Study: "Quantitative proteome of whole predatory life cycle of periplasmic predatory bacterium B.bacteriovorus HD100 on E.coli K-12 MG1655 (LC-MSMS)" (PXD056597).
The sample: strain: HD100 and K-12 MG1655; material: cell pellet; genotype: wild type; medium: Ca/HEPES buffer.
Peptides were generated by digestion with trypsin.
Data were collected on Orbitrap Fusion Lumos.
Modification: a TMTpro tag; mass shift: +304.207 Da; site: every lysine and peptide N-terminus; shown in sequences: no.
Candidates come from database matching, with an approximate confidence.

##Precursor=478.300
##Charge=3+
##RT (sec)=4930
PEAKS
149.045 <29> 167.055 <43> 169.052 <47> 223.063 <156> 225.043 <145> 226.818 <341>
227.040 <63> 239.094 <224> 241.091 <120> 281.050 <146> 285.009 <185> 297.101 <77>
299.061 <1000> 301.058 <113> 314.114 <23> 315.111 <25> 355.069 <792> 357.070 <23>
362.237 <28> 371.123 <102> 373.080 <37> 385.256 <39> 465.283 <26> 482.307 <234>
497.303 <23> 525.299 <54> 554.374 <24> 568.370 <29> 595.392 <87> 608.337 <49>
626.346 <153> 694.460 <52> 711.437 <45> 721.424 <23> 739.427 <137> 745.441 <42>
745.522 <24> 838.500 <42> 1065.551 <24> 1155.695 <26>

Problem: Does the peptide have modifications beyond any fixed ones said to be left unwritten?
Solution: No modification to report.

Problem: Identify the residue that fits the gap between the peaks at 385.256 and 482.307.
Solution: The difference is 97.051, which corresponds to proline (P), residue mass 97.053.

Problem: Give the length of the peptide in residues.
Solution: The peptide is 10 residues long.

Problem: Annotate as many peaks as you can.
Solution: 362.237 is b1, 385.256 is y3, 465.283 is y4-NH3, 482.307 is y4, 497.303 is a2, 525.299 is b2, 595.392 is y5, 608.337 is b3-H2O, 626.346 is b3, 694.460 is y6, 711.437 is a4, 721.424 is b4-H2O, 739.427 is b4, 838.500 is b5

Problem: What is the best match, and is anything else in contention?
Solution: GYTLVIPPLR 0.99